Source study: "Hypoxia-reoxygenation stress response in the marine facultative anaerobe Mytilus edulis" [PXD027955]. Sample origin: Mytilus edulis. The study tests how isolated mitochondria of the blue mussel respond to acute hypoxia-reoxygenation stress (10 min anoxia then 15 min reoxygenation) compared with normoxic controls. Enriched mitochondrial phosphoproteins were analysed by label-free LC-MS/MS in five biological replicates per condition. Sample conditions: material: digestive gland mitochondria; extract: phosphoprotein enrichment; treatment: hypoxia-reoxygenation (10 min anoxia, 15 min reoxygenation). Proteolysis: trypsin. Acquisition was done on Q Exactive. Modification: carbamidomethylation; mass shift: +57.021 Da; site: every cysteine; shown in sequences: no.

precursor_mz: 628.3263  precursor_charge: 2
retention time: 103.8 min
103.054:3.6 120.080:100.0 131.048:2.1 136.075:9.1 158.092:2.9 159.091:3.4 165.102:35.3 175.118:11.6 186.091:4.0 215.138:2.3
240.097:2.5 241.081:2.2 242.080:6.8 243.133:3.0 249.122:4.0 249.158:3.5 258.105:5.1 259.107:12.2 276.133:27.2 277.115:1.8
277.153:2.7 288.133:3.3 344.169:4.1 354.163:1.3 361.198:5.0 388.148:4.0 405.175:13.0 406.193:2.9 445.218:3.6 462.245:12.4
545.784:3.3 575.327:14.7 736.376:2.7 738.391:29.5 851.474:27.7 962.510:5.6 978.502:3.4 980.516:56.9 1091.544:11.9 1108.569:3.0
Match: FQELYITWR
How sure: 99%
Could also be: n/a
Formula: C61H86N14O15
Share of listed intensity explained: 85%
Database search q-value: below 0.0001
Source protein: ADP/ATP translocase (MEDL_43957, A0A8S3TBB4)
Location: 314-322
Neutral mass: 1254.638 Da
Explained peaks:
120.080 F immonium
980.516 y7
738.391 y5
851.474 y6
276.133 b2
575.327 y4
405.175 b3
462.245 y3
259.107 b2-NH3
1091.544 y8-NH3
175.118 y1
136.075 Y immonium
962.510 y7-H2O
258.105 QE internal
361.198 y2
344.169 y2-NH3
388.148 b3-NH3
445.218 y3-NH3
249.158 LY-CO internal
159.091 W immonium
545.784 y8-H2O++
288.133 TW internal
1108.569 y8
243.133 EL internal
406.193 ELY internal
158.092 y1-NH3
277.153 LY internal
240.097 QE-H2O internal
215.138 IT internal